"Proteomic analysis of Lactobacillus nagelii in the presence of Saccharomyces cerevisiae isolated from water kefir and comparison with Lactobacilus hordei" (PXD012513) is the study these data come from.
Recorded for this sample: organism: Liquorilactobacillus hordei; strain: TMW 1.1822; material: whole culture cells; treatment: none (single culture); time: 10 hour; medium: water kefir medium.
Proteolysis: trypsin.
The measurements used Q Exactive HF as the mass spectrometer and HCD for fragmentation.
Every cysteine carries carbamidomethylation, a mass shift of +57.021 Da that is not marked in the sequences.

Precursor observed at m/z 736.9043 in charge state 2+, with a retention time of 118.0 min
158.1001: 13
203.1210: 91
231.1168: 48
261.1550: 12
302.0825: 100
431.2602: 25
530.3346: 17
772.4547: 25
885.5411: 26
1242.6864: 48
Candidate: MVEDLLEIVGLNK, probability 0.99
Modified residues: none
Theoretical neutral mass: 1471.7956 Da
Mass error: -1.1 ppm
Explained intensity: 72%
Protein match: ABC transporter ATP-binding protein (BSQ49_01080, A0A3S6QM41)
Neutral mass: 1471.794 Da
Fragment ions: 261.16 -> y2, 431.26 -> y4, 530.33 -> y5, 772.45 -> y7, 885.54 -> y8, 1242.69 -> y11, 231.12 -> b2, 203.12 -> a2